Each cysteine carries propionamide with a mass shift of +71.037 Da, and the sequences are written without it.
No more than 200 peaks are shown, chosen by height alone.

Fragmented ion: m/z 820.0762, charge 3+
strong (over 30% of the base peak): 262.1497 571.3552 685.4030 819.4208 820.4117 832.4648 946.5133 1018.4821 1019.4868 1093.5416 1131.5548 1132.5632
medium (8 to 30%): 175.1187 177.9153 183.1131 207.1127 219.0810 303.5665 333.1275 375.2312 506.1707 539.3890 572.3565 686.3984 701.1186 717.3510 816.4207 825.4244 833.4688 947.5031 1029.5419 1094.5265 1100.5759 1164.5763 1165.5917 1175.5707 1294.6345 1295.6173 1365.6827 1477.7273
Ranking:
  KGW(ox)EVTVSDLYAM(ox)NFNPVISR: 70%
Labelled peaks: y1 = 175.1187, AM(ox) internal = 219.0810, y2 = 262.1497, y3 = 375.2312, y5 = 571.3552, y5 iso1 = 572.3565, y6 = 685.4030, b6 = 717.3510, b7 = 816.4207, y7 = 832.4648, y7 iso1 = 833.4688, y8 = 946.5133, b9 = 1018.4821, b9 iso1 = 1019.4868, y9-CH4SO = 1029.5419, y9 = 1093.5416, y10-CH4SO = 1100.5759, b10 = 1131.5548, b10 iso1 = 1132.5632, y10 = 1164.5763, b11 = 1294.6345, b12 = 1365.6827

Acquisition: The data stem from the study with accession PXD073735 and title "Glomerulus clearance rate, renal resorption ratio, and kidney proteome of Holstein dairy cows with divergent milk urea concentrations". Origin (species): Bos taurus. Experimental condition: strain: German Holstein; material: kidney cortex and medulla; medium: total mixed ration, 15% crude protein. The peptides come from proteins digested with trypsin. Tandem mass spectra were obtained on Q Exactive HF.